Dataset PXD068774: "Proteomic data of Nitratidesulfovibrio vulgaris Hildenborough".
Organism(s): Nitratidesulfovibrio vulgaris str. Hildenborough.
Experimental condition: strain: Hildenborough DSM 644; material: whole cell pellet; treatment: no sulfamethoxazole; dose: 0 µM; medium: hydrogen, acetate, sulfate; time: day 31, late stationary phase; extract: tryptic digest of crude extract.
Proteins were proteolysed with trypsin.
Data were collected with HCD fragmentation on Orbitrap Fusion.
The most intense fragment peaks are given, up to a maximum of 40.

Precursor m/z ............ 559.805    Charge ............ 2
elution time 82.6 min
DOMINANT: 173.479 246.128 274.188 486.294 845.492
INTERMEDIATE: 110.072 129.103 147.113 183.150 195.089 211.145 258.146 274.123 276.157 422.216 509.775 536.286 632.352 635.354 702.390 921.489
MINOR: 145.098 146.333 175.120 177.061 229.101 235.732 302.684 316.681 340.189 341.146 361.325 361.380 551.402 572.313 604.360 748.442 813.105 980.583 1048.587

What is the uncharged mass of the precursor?
It is 1117.595 Da, since (m/z − 1.00728) × 2 gives that value.

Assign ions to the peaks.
{"y1": 175.120, "y2": 274.188, "y4": 536.286, "y5": 635.354, "y6": 748.442, "y7": 845.492, "b2": 274.123, "a2": 246.128, "int(PLVFD)": 572.313}

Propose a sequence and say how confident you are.
C(+57.02)LPLVFDVR
Confidence in the match: confident, 99%
Alternatives: none found
Probable second peptide in the scan: HGLNPIPIEK, charge 2, m/z 559.32; its peaks: y1 147.113, b2 195.089, y2 276.157, b4 422.216, y4 486.294, b6 632.352, y9 980.583